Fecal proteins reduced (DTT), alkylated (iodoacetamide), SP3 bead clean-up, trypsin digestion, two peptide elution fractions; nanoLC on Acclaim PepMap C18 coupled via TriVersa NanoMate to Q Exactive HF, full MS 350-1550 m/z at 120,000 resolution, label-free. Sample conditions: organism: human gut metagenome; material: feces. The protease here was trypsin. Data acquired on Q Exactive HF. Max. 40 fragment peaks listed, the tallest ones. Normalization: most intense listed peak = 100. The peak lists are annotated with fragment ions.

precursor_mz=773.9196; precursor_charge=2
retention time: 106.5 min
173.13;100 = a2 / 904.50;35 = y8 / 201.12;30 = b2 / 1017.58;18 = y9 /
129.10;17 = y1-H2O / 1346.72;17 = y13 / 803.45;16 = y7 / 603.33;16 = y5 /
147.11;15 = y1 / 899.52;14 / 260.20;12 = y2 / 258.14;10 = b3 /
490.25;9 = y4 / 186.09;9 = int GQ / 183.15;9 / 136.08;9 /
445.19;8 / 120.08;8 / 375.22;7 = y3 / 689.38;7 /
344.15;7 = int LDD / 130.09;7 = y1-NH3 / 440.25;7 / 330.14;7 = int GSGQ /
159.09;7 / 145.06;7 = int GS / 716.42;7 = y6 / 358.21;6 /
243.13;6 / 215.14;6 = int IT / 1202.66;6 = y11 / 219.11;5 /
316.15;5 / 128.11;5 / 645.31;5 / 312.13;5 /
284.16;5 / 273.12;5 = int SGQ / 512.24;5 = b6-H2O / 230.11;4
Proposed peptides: {"TVGSGQITSILDDIK": "almost certain"}
Theoretical neutral mass: 1545.8250 Da; Precursor mass error: -0.2 ppm; Intensity explained: 76%; Precursor neutral mass: 1545.825 Da